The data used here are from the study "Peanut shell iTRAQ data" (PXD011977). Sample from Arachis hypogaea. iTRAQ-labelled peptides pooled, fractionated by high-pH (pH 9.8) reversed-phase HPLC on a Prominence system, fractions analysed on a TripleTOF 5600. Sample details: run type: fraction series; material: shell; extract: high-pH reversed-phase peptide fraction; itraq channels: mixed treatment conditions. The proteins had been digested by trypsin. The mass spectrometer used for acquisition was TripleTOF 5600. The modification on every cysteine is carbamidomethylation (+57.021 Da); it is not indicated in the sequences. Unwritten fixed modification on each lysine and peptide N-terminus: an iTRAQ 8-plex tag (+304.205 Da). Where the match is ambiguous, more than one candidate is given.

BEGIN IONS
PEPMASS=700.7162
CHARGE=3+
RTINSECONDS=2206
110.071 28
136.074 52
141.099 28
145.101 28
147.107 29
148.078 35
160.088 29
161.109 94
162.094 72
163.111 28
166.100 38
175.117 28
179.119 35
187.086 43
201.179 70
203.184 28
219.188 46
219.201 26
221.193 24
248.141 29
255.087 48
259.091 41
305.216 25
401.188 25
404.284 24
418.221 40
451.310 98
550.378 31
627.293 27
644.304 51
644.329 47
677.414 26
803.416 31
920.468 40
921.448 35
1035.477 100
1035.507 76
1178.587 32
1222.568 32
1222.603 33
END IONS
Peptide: WLQENLTDMDVK
Est. probability: 0.55
Close rivals: VENYLRATGFFHVSR (0.05)
Explained peaks, taking the likeliest candidate: 451.310: y(1), 550.378: y(2)